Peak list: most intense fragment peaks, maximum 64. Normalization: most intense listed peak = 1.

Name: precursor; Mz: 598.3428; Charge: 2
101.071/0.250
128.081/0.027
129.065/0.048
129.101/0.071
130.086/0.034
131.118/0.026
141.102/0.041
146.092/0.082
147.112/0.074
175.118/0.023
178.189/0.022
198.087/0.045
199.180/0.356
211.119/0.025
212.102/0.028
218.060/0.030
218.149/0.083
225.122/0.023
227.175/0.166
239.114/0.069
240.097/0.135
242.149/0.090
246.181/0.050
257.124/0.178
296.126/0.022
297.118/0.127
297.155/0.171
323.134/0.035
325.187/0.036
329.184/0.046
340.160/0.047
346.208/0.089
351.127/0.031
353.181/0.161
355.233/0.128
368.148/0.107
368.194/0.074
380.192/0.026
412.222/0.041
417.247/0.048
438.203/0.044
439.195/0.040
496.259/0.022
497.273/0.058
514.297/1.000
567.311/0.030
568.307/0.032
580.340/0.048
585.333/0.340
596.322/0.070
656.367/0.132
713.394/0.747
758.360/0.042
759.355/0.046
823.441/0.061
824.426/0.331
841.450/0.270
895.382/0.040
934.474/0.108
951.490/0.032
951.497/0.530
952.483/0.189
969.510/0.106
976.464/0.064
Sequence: LLQQGAAPAQAK [confident]
Mods: none
Monoisotopic mass: 1194.6721 Da
Precursor mass error: -0.9 ppm
Explained intensity: 68%
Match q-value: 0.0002
Observed mass: 1194.671 Da
Peak assignments: 101.071 is imm(Q), 129.065 is internal GA, 129.101 is y1-18, 130.086 is y1-17, 147.112 is y1, 199.180 is a2, 218.149 is y2, 227.175 is b2, 242.149 is internal LQ, 257.124 is internal QQ, 297.155 is internal PAQ, 329.184 is y3-17, 346.208 is y3, 355.233 is b3, 368.194 is internal APAQ, 417.247 is y4, 497.273 is y5-17, 514.297 is y5, 568.307 is y6-17, 585.333 is y6, 656.367 is y7, 713.394 is y8, 824.426 is y9-17, 841.450 is y9, 952.483 is y10-17, 969.510 is y10

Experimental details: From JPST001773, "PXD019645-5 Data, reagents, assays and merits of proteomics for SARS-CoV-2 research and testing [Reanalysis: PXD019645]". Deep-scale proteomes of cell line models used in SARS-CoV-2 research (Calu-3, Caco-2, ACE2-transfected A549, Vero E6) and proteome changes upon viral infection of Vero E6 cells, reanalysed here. The proteins had been digested by trypsin. The mass spectrometer used for acquisition was Orbitrap Fusion Lumos.